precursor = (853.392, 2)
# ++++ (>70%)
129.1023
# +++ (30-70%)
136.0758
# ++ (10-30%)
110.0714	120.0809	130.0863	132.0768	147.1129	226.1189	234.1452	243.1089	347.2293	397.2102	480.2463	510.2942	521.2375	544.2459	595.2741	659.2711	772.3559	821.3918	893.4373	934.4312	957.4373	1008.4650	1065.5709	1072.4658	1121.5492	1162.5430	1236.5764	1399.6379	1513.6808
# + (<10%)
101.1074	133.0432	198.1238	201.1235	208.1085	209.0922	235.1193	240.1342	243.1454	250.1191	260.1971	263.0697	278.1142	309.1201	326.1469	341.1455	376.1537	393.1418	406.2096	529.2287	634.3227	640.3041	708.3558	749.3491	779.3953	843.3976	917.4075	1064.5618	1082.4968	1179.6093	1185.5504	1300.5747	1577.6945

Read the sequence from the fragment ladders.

At charge 2+, a precursor m/z of 853.392 gives a neutral mass of 1704.769 Da.

The y series is read from the C-terminus and starts from water plus a proton (19.018):
y1 147.1129: +128.0951 = K
y2 234.1452: +87.0323 = S
y3 397.2102: +163.0650 = Y
y4 544.2459: +147.0357 = M(+15.99)
y5 659.2711: +115.0252 = D
y6 772.3559: +113.0848 = L/I
y7 843.3976: +71.0417 = A
y8 957.4373: +114.0397 = N
y9 1072.4658: +115.0285 = D
y10 1185.5504: +113.0846 = L/I
y11 1300.5747: +115.0243 = D
y13 1577.6945: +277.1198 = tentatively N + Y, order unknown
Last y ion to MH+: 128.08 = K

Start at 1.007 (a proton) and follow the b series from the N-terminus:
b2 243.1454: +242.1381 = tentatively E + L/I, or K + N, order unknown
b3 406.2096: +163.0642 = Y
b4 521.2375: +115.0279 = D
b5 634.3227: +113.0852 = L/I
b6 749.3491: +115.0264 = D
b8 934.4312: +185.0821 = tentatively A + N, or G + Q, order unknown
b10 1162.5430: +228.1118 = tentatively D + L/I, or E + V, or M + P, order unknown

Across the two ladders, b 243.1454 to the complement of y 1577.6945: 114.06 = N

The peptide in the match is KNYDLDNALDM(+15.99)YSK, at 1704.767 Da by calculation. The mass differences alone cannot distinguish L from I.

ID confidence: very strong, 99%
Fragment annotation: 101.11 -> a1, 129.10 -> y1-H2O, 130.09 -> y1-NH3, 136.08 -> immonium Y, 147.11 -> y1, 226.12 -> b2-NH3, 234.15 -> y2, 243.15 -> b2, 376.15 -> int(LDM(+15.99)), 393.14 -> int(NYD), 397.21 -> y3, 406.21 -> b3, 480.25 -> y4-CH4SO, 521.24 -> b4, 544.25 -> y4, 595.27 -> y5-CH4SO, 634.32 -> b5, 659.27 -> y5, 708.36 -> y6-CH4SO, 749.35 -> b6, 772.36 -> y6, 779.40 -> y7-CH4SO, 821.39 -> parent-CH4SO++, 843.40 -> y7, 893.44 -> y8-CH4SO, 917.41 -> b8-NH3, 934.43 -> b8, 957.44 -> y8, 1008.47 -> y9-CH4SO, 1072.47 -> y9, 1121.55 -> y10-CH4SO, 1162.54 -> b10, 1185.55 -> y10, 1236.58 -> y11-CH4SO, 1300.57 -> y11, 1399.64 -> y12-CH4SO, 1513.68 -> y13-CH4SO, 1577.69 -> y13